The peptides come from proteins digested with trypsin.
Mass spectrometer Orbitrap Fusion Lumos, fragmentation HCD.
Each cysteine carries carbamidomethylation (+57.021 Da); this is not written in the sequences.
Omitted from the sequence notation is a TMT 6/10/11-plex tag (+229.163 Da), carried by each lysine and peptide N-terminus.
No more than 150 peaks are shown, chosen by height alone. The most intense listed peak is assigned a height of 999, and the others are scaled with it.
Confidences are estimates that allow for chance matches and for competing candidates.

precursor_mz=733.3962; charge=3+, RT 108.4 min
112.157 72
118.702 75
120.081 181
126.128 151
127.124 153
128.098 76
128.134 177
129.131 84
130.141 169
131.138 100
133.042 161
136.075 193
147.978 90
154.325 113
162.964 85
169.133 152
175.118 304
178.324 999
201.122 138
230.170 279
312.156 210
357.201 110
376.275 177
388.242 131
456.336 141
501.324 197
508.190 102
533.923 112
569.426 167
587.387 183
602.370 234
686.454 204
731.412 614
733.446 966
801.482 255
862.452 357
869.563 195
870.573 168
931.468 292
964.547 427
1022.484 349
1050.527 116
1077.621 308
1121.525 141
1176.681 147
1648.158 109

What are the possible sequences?
SALTEMCVLYDVLSIVR [confident]

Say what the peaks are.
175.118 [y1], 587.387 [y5], 686.454 [y6], 801.482 [y7], 964.547 [y8], 1077.621 [y9], 388.242 [b2], 501.324 [b3], 602.370 [b4], 731.412 [b5], 862.452 [b6], 1022.484 [b7], 201.122 [internal-LS], 133.042 [Imm-C(cam)], 136.075 [Imm-Y], 230.170 [whole tag], 126.128 [reporter ion], 127.124 [reporter ion], 128.134 [reporter ion], 129.131 [reporter ion], 130.141 [reporter ion], 131.138 [reporter ion]

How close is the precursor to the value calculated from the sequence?
The calculated m/z is 733.3969, so the error is -1.0 ppm.

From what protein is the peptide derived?
Mediator of RNA polymerase II transcription subunit 17 (MED17, Q9NVC6), residues 104 to 120.

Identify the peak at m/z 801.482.
The signal at m/z 801.482 corresponds to y7, namely the last 7 residues (DVLSIVR), charge 1+.